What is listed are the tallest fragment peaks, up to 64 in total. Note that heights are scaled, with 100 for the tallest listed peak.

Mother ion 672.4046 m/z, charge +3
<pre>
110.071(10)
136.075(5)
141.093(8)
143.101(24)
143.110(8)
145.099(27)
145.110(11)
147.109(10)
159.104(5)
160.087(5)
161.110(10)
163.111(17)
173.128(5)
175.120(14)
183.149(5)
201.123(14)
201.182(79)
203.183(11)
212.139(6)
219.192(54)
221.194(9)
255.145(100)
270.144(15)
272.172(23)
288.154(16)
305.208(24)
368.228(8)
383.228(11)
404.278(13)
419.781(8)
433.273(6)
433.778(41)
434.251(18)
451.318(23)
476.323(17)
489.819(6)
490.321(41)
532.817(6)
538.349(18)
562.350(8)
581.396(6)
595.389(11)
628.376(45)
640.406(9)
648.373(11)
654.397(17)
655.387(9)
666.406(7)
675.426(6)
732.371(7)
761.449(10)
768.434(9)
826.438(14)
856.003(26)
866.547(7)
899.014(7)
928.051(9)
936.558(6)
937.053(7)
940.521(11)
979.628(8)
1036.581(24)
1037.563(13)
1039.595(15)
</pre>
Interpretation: [iTRAQ8plex]-EK[iTRAQ8plex]LPLC[Carbamidomethyl]QSK[iTRAQ8plex] 0.99
Mods: an iTRAQ 8-plex tag on the N-terminus, an iTRAQ 8-plex tag on K2, carbamidomethylation on C6 and an iTRAQ 8-plex tag on K9
Elemental formula: C68[13C]21H155N22[15N]3O24S
Theoretical neutral mass: 2014.2013 Da
Mass error: -4.6 ppm
Intensity explained: 21%
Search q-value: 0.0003
What each peak is: {"b2²⁺": 433.778, "b1": 434.251, "y1": 451.318, "b3²⁺": 490.321, "y2": 538.349, "b5²⁺": 595.389, "y3": 666.406, "y4": 826.438, "b2": 866.547, "b3": 979.628, "y6": 1036.581}

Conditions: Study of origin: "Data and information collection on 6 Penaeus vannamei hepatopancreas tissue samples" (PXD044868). Taxon: Penaeus vannamei. Shrimp (Penaeus vannamei) were injected with dsRNA against interferon regulatory factor (PvIRF) or control EGFP dsRNA, then infected with white spot syndrome virus 12 h later. Hepatopancreas was collected 12 h after infection, pooled into three subgroups per group, and profiled by iTRAQ quantitative proteomics. The sample: material: hepatopancreas; treatment: white spot syndrome virus infection; time: 12 h post infection. Proteins were proteolysed with trypsin. The instrument used was Q Exactive HF.